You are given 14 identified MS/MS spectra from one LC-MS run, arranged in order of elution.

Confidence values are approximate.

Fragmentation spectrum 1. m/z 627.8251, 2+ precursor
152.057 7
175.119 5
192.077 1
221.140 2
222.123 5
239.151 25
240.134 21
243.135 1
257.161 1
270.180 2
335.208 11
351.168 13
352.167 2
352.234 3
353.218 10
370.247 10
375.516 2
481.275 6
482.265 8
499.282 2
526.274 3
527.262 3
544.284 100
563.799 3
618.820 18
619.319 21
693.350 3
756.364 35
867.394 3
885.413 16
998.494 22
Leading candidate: QKIEPDPSNAR
Confidence: very high, 99%
Molecular formula: C52H87N17O19 | Error: -0.6 ppm | Explained intensity: 88% | Cleavages seen: 6 of 10 | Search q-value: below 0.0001
Fragment matches:
- 175.119: y1
- 239.151: b2-H2O
- 240.134: b2-NH3
- 243.135: int IE
- 257.161: b2
- 352.234: b3-H2O
- 353.218: b3-NH3
- 370.247: b3
- 481.275: b4-H2O
- 482.265: b4-NH3
- 499.282: b4
- 526.274: y5-H2O
- 527.262: y5-NH3
- 544.284: y5
- 563.799: y10^2
- 618.820: p-H2O^2
- 619.319: p-NH3^2
- 693.350: b6-H2O
- 756.364: y7
- 867.394: y8-H2O
- 885.413: y8
- 998.494: y9

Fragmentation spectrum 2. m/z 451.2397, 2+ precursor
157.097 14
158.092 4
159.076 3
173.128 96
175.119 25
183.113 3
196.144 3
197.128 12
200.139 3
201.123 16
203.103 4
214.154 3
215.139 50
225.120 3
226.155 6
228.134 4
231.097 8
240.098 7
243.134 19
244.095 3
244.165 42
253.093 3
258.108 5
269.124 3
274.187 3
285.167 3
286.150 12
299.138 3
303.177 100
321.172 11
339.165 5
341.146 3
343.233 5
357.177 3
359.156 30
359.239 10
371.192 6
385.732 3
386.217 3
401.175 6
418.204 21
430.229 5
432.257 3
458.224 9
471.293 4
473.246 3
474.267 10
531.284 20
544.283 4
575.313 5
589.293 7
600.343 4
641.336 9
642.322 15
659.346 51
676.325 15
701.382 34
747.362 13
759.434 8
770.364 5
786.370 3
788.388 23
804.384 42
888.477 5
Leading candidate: LEQIDQR
Confidence: very high, 99%
Molecular formula: C37H64N12O14 | Error: -1.8 ppm | Explained intensity: 45% | Cleavages seen: 6 of 6 | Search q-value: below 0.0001
Fragment matches:
- 158.092: y1-NH3
- 175.119: y1
- 215.139: a2
- 225.120: b2-H2O
- 240.098: int EQ-H2O
- 243.134: b2
- 258.108: int EQ
- 285.167: y2-H2O
- 286.150: y2-NH3
- 303.177: y2
- 321.172: y5-H2O^2
- 357.177: int QID
- 371.192: b3
- 401.175: y3-NH3
- 418.204: y3
- 531.284: y4
- 641.336: y5-H2O
- 642.322: y5-NH3
- 659.346: y5
- 788.388: y6

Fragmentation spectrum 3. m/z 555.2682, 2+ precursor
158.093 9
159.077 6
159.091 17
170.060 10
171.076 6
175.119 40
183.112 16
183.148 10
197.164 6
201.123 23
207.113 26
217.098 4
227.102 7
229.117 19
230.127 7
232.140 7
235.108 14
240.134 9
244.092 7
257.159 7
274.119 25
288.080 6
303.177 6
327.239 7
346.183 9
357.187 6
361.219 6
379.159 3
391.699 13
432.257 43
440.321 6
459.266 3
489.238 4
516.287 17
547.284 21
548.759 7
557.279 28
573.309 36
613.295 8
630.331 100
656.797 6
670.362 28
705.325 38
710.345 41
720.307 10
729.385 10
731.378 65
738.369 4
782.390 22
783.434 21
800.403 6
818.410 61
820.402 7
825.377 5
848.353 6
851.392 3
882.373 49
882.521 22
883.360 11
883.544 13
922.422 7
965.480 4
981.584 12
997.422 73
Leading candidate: GSFSTGGGLNGR
Confidence: very high, 99%
Molecular formula: C45H72N16O17 | Error: -3.9 ppm | Explained intensity: 35% | Cleavages seen: 10 of 11 | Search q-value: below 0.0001
Fragment matches:
- 158.093: y1-NH3
- 175.119: y1
- 232.140: y2
- 274.119: b3-H2O
- 346.183: y3
- 357.187: y8-H2O^2
- 379.159: b4
- 459.266: y4
- 516.287: y5
- 573.309: y6
- 630.331: y7
- 731.378: y8
- 800.403: y9-H2O
- 818.410: y9
- 965.480: y10

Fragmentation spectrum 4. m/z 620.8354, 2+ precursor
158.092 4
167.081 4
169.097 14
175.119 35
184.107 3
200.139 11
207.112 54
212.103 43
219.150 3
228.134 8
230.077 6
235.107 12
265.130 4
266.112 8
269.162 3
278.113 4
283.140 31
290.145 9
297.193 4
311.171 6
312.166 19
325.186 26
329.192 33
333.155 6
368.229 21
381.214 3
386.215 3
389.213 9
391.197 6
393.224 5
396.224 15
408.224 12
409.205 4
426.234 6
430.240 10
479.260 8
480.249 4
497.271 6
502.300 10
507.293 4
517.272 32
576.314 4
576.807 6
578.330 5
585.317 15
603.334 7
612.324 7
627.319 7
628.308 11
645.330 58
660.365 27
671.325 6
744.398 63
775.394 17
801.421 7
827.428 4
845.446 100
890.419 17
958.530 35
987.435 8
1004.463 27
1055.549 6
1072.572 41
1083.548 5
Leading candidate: APNLTVQSTPGR
Confidence: very high, 99%
Molecular formula: C52H89N17O18 | Error: -0.7 ppm | Explained intensity: 71% | Cleavages seen: 10 of 11 | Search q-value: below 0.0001
Fragment matches:
- 158.092: y1-NH3
- 169.097: b2
- 175.119: y1
- 184.107: int PN-CO
- 200.139: int NL-CO
- 212.103: int PN
- 228.134: int NL
- 265.130: b3-H2O
- 266.112: b3-NH3
- 283.140: b3
- 312.166: y3-NH3
- 325.186: int PNL
- 329.192: y3
- 368.229: a4
- 396.224: b4
- 426.234: int PNLT
- 430.240: y4
- 479.260: b5-H2O
- 480.249: b5-NH3
- 497.271: b5
- 517.272: y5
- 576.314: y11-H2O^2
- 576.807: y11-NH3^2
- 578.330: b6-H2O
- 585.317: y11^2
- 612.324: p-NH3^2
- 627.319: y6-H2O
- 628.308: y6-NH3
- 645.330: y6
- 744.398: y7
- 827.428: y8-H2O
- 845.446: y8
- 958.530: y9
- 1055.549: y10-NH3
- 1072.572: y10

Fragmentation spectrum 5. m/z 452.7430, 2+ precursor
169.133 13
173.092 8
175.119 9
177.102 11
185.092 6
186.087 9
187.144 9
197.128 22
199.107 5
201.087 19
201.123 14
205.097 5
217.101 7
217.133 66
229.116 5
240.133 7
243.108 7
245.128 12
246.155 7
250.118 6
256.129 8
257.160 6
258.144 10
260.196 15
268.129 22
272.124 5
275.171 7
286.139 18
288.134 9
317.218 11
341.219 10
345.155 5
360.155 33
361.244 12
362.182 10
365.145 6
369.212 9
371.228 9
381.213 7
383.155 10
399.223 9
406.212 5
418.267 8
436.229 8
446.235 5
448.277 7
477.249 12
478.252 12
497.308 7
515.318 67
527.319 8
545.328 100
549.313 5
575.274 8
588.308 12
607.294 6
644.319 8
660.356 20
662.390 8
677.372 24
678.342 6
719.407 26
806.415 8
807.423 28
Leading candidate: PFDPSTLK
Confidence: very high, 99%
Molecular formula: C42H65N9O13 | Error: +1.4 ppm | Explained intensity: 40% | Cleavages seen: 6 of 7 | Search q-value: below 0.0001
Fragment matches:
- 217.133: a2
- 245.128: b2
- 260.196: y2
- 268.129: int PST-H2O
- 286.139: int PST
- 360.155: b3
- 361.244: y3
- 399.223: int PSTL
- 448.277: y4
- 527.319: y5-H2O
- 545.328: y5
- 660.356: y6
- 807.423: y7
Probable co-eluting peptide: GGAGFPTGLK/2 at m/z 452.75, with b3 186.087, b4 243.108, y3 317.218, y4 418.267, y5 515.318, y6 662.390, y7 719.407

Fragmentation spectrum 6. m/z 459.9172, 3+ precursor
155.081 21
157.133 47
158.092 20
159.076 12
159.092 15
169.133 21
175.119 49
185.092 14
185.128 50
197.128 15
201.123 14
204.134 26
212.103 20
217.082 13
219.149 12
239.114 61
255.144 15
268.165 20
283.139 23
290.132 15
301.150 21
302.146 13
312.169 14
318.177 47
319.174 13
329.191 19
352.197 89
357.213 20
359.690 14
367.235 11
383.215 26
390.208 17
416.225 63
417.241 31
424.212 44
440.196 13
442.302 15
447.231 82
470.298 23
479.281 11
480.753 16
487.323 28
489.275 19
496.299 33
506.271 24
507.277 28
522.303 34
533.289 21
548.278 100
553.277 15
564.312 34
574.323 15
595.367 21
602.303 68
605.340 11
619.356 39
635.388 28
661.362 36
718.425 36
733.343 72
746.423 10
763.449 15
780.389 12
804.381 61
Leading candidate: KLDIQSEFVNGK
Confidence: high, 90%
Molecular formula: C61H100N16O20 | Error: -0.2 ppm | Explained intensity: 12% | Cleavages seen: 7 of 11 | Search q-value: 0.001
Fragment matches:
- 204.134: y2
- 301.150: y3-NH3
- 318.177: y3
- 357.213: b3
- 417.241: y4
- 442.302: a4
- 470.298: b4
- 564.312: y5
- 780.389: y7
Probable co-eluting peptide: THIPGIVITGASGR/3 at m/z 460.26, with y1 175.119, b2 239.114, y3 319.174, b3 352.197, y4 390.208, y5 447.231, b5 506.271, y6 548.278, b6 619.356, y7 661.362, b7 718.425

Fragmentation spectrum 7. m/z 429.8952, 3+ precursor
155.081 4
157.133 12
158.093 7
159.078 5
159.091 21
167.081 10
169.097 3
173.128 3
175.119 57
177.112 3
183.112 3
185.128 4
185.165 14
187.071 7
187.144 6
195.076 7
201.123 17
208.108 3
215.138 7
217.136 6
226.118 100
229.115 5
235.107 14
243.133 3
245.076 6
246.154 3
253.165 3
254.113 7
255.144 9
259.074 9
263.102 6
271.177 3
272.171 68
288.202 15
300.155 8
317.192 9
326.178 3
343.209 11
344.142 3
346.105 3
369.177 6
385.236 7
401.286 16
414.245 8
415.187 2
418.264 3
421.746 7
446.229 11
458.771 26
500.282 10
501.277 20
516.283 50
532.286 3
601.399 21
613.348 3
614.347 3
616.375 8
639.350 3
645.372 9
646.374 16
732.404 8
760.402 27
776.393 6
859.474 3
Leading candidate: LADEVFYFKR
Confidence: very high, 98%
Molecular formula: C62H90N14O16 | Error: -1.7 ppm | Explained intensity: 16% | Cleavages seen: 6 of 9 | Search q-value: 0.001
Fragment matches:
- 157.133: a2
- 158.093: y1-NH3
- 175.119: y1
- 185.128: b2
- 300.155: b3
- 613.348: y4
- 760.402: y5
- 859.474: y6

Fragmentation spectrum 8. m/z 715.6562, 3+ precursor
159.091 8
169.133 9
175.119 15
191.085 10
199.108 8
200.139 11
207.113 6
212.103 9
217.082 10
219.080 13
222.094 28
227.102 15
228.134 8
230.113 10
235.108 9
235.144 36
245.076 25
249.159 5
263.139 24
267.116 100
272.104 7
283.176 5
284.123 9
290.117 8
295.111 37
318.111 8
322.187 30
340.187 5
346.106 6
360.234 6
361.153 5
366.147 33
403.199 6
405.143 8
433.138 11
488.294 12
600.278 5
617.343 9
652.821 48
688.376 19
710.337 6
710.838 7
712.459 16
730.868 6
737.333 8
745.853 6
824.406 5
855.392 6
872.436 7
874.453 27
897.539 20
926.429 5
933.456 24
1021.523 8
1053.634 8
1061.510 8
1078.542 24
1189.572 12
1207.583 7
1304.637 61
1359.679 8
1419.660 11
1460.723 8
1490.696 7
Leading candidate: MYAASMADPEGFWAEQGKR
Confidence: very high, 99%
Molecular formula: C94H137N25O29S2 | Error: +0.6 ppm | Explained intensity: 62% | Cleavages seen: 13 of 18 | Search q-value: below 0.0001
Fragment matches:
- 159.091: immonium W
- 175.119: y1
- 191.085: int SM-CO
- 199.108: int PE-CO
- 207.113: int YA-CO
- 212.103: int AAS-H2O
- 219.080: int SM
- 227.102: int PE
- 230.113: int AAS
- 235.108: int YA
- 267.116: a2
- 272.104: int ASM-H2O
- 284.123: int ADP
- 290.117: int ASM
- 295.111: b2
- 318.111: int MAD
- 360.234: y3
- 361.153: int AASM
- 366.147: b3
- 405.143: int SMAD
- 488.294: y4
- 652.821: y11^2
- 688.376: y6
- 710.337: y12^2
- 710.838: y12^2 isotope
- 745.853: y13^2
- 874.453: y7
- 1021.523: y8
- 1061.510: y9-NH3
- 1078.542: y9
- 1189.572: y10-H2O
- 1207.583: y10
- 1304.637: y11
- 1419.660: y12
- 1490.696: y13
Probable co-eluting peptide: VYLGGPVTGIQQPVHYDFR/3 at m/z 716.04, with b2 263.139, y2 322.187, y4 600.278, y5 737.333, y7 933.456, y11 1359.679, y12 1460.723

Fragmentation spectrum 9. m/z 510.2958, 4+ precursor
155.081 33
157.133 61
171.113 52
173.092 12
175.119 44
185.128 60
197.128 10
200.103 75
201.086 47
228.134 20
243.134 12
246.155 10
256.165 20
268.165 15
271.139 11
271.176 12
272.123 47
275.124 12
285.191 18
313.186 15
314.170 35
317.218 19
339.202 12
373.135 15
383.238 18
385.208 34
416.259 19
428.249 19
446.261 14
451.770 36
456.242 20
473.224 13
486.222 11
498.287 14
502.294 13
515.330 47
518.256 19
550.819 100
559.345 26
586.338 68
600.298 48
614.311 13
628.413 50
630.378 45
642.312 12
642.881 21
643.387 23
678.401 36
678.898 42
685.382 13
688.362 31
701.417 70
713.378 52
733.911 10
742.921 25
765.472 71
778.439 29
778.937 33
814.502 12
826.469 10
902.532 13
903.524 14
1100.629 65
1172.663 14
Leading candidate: GLGAALAEALAPTHHIVAVAR
Confidence: very high, 99%
Molecular formula: C91H152N28O25 | Error: +2.8 ppm | Explained intensity: 69% | Cleavages seen: 16 of 20 | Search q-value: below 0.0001
Fragment matches:
- 157.133: int AL-CO
- 171.113: b2
- 173.092: int AE-CO
- 175.119: y1
- 185.128: int AL
- 200.103: int GAA
- 201.086: int AE
- 228.134: b3
- 246.155: y2
- 256.165: int AAL
- 272.123: int AEA
- 275.124: int HH
- 313.186: int LGAA
- 314.170: int LAE
- 383.238: y7^2
- 385.208: int ALAE
- 416.259: y4
- 451.770: y8^2
- 473.224: int PTHH
- 502.294: y9^2
- 515.330: y5
- 550.819: y10^2
- 586.338: y11^2
- 628.413: y6
- 642.881: y12^2
- 643.387: y12^2 isotope
- 678.401: y13^2
- 678.898: y13^2 isotope
- 685.382: int PTHHIV
- 733.911: y14-H2O^2
- 742.921: y14^2
- 765.472: y7
- 778.439: y15^2
- 778.937: y15^2 isotope
- 826.469: y16-NH3^2
- 902.532: y8
- 1100.629: y10

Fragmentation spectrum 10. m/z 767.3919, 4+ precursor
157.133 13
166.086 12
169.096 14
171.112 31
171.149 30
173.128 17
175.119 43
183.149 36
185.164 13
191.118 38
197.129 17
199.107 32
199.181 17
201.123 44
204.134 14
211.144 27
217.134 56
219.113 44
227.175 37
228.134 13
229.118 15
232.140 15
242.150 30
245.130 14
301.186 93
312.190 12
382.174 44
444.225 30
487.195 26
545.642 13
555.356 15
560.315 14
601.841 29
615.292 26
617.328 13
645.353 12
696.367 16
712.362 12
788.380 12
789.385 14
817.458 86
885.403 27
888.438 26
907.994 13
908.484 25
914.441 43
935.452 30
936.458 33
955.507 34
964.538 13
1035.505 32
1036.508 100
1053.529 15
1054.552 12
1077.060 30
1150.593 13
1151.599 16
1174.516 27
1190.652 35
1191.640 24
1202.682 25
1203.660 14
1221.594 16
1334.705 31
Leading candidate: ADIKPGNAM(ox)PFSGMPIGTIVHNIEMKPGK
Confidence: high, 90%
Molecular formula: C135H220N36O39S3 | Error: -3.8 ppm | Explained intensity: 19% | Cleavages seen: 7 of 28 | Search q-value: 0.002
Fragment matches:
- 204.134: y2
- 301.186: y3
- 487.195: int PGNAM(ox)
- 560.315: y5
- 696.367: b7
- 817.458: y15^2
- 914.441: b9
- 1077.060: y20^2
- 1150.593: y21^2
Probable co-eluting peptide: TPLWFGDVVEAGGGK/2 at m/z 766.89, with b2 199.107, b3 312.190, y7 617.328, y10 888.438, y11 1035.505, y12 1221.594

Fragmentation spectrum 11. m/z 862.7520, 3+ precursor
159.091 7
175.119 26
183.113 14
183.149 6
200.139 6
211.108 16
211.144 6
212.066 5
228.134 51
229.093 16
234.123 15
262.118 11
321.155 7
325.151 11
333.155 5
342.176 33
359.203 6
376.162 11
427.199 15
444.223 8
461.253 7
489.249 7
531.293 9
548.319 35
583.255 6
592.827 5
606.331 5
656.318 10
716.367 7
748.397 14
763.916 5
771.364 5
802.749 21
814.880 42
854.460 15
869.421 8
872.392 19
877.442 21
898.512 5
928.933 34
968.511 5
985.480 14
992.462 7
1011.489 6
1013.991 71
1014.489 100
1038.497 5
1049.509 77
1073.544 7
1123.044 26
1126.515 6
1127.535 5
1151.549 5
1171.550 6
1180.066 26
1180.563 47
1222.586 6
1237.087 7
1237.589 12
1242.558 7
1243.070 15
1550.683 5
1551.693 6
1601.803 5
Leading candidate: LNNFAGLLDSTERYDEAEPLYR
Confidence: very high, 99%
Molecular formula: C114H172N30O39 | Error: -2.2 ppm | Explained intensity: 80% | Cleavages seen: 17 of 21 | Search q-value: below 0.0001
Fragment matches:
- 175.119: y1
- 183.149: int PL-CO
- 200.139: a2
- 211.108: b2-NH3
- 211.144: int PL
- 228.134: b2
- 229.093: int NN
- 234.123: int NF-CO
- 262.118: int NF
- 321.155: y2-NH3
- 325.151: b3-NH3
- 333.155: int NFA
- 342.176: b3
- 376.162: int NNF
- 461.253: a4
- 489.249: b4
- 531.293: y4-NH3
- 548.319: y4
- 656.318: y10^2
- 716.367: b13^2
- 748.397: y6
- 771.364: y12^2
- 814.880: y13^2
- 872.392: y14^2
- 877.442: y7
- 928.933: y15^2
- 985.480: y16^2
- 992.462: y8
- 1013.991: y17^2
- 1014.489: y17^2 isotope
- 1049.509: y18^2
- 1123.044: y19^2
- 1171.550: y20-NH3^2
- 1180.066: y20^2
- 1180.563: y20^2 isotope
- 1237.087: y21^2
- 1237.589: y21^2 isotope

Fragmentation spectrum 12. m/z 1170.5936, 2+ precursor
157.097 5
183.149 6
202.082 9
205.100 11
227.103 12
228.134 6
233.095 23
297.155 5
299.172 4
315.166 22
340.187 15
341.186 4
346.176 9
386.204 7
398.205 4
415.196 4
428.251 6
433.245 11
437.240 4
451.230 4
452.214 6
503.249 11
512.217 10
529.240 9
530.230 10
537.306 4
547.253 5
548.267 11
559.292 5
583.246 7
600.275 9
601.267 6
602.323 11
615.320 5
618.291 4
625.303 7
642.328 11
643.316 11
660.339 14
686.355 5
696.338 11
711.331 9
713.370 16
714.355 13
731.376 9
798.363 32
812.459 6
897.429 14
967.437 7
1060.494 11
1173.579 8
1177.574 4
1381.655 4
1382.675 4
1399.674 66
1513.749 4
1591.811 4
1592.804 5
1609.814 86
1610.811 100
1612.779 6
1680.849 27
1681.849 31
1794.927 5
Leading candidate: TMLSNLAPIPELYVSYDSAQK
Confidence: very high, 99%
Molecular formula: C105H166N24O34S | Error: +0.3 ppm | Explained intensity: 83% | Cleavages seen: 13 of 20 | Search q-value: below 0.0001
Fragment matches:
- 202.082: int SN
- 205.100: a2
- 227.103: int PE
- 228.134: int NL
- 233.095: b2
- 297.155: int LSN-H2O
- 299.172: int NLA
- 315.166: int LSN
- 340.187: int IPE
- 346.176: b3
- 386.204: int SNLA
- 428.251: int LSNL
- 433.245: y4
- 437.240: int PIPE
- 503.249: int PELY
- 529.240: b5-H2O
- 530.230: b5-NH3
- 547.253: b5
- 548.267: y5
- 602.323: int PELYV
- 642.328: b6-H2O
- 643.316: b6-NH3
- 660.339: b6
- 711.331: y6
- 713.370: b7-H2O
- 714.355: b7-NH3
- 731.376: b7
- 798.363: y7
- 897.429: y8
- 1060.494: y9
- 1173.579: y10
- 1381.655: y12-H2O
- 1399.674: y12
- 1591.811: y14-H2O
- 1592.804: y14-H2O isotope
- 1609.814: y14
- 1610.811: y14 isotope
- 1680.849: y15
- 1681.849: y15 isotope

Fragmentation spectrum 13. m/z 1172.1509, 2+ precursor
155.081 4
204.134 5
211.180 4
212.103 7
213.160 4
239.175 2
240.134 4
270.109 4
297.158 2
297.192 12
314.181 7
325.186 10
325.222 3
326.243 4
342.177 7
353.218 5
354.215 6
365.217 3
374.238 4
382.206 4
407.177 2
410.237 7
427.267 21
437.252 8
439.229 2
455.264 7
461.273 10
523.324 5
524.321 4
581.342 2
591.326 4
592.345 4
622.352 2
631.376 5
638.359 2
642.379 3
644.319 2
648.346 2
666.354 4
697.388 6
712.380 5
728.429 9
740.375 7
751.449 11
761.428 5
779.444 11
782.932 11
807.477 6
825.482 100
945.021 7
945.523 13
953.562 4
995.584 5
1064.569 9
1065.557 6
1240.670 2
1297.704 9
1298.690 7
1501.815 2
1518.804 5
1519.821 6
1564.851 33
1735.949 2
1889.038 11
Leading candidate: GLGGGLPGGLPGLGGGMGLPPGLSGLGK
Confidence: high, 90%
Molecular formula: C104H175N29O30S | Error: +3.9 ppm | Explained intensity: 74% | Cleavages seen: 13 of 27 | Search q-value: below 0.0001
Fragment matches:
- 155.081: int PG
- 204.134: y2
- 212.103: int PGG
- 314.181: a5
- 325.186: int GGLP
- 342.177: b5
- 365.217: int GLPP
- 374.238: y4
- 382.206: int PGLGG
- 427.267: a6
- 437.252: b6-H2O
- 439.229: int PGLGGG
- 455.264: b6
- 461.273: y5
- 591.326: b8-H2O
- 631.376: y7
- 638.359: a9
- 648.346: b9-H2O
- 666.354: b9
- 697.388: y16-NH3^2
- 728.429: y8
- 751.449: a10
- 761.428: b10-H2O
- 779.444: b10
- 782.932: y18^2
- 807.477: y9-H2O
- 825.482: y9
- 945.021: y22^2
- 945.523: y22^2 isotope
- 995.584: y11
- 1240.670: y14
- 1297.704: y15
- 1518.804: b19
- 1564.851: y18
- 1889.038: y22

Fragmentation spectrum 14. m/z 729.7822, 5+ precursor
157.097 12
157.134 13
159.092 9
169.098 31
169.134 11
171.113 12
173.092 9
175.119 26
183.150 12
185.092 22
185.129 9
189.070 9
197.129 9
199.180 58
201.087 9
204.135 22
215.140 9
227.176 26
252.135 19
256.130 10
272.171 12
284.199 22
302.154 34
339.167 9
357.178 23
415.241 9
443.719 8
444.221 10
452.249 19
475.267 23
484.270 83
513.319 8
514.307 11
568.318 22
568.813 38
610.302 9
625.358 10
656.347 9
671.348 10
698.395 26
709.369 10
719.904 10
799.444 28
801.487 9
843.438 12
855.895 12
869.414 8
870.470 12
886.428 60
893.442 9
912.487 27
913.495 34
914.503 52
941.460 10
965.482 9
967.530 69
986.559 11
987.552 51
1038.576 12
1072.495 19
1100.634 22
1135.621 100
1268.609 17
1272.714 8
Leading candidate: LGLMAQTGDAGGPVIDDQGTVVGMLLPAPATGQQLPR
Confidence: high, 90%
Molecular formula: C157H262N44O51S2 | Error: +1.2 ppm | Explained intensity: 40% | Cleavages seen: 14 of 36 | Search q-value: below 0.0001
Fragment matches:
- 171.113: b2
- 175.119: y1
- 272.171: y2
- 284.199: b3
- 302.154: int GLM
- 415.241: b4
- 475.267: y9-H2O^2
- 484.270: y9^2
- 513.319: y4
- 568.318: y11^2
- 698.395: y6
- 799.444: y7
- 869.414: b9-H2O
- 870.470: y8
- 967.530: y9
- 1038.576: y10
- 1072.495: b12
- 1135.621: y11
- 1268.609: b14

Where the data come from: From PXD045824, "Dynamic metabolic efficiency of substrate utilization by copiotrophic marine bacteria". Organisms in this study: Alteromonas macleodii and Ruegeria pomeroyi DSS-3. Protein extracts, tryptic digest; trap and C18 Reprosil-Gold nanoLC column, 190 min formic acid/acetonitrile gradient; Orbitrap Fusion, orbitrap MS1 at 240000 resolution, data-dependent ion-trap MS/MS, label-free. Sample conditions: strain: DSS-3; material: cells; medium: acetate. Proteolysis: trypsin. The spectra were recorded on Orbitrap Fusion.